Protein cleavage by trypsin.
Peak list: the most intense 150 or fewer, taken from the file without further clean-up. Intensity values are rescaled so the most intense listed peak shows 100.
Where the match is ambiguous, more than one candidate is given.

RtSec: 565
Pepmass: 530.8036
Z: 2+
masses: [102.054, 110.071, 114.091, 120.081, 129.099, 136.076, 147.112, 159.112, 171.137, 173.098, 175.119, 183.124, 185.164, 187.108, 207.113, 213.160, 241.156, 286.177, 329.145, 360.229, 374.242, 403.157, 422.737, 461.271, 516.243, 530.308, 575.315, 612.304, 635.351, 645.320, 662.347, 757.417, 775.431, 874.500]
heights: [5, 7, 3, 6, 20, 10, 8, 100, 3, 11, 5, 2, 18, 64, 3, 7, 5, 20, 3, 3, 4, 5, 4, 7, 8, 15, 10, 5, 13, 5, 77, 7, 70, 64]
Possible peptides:
- SVVLSNSNIK (99%)
Modified residues: none
Monoisotopic mass: 1059.5924 Da
Backbone bonds with an ion: 7 of 9
Observed mass: 1059.593 Da
Peak assignments: {"147.11": "y1", "374.24": "y3", "461.27": "y4", "575.32": "y5", "662.35": "y6", "775.43": "y7", "874.50": "y8", "187.11": "b2", "286.18": "b3", "645.32": "y6-NH3", "757.42": "y7-H2O", "159.11": "a2", "185.16": "int(VL-CO)", "213.16": "int(VL)", "403.16": "int(SNSN)"}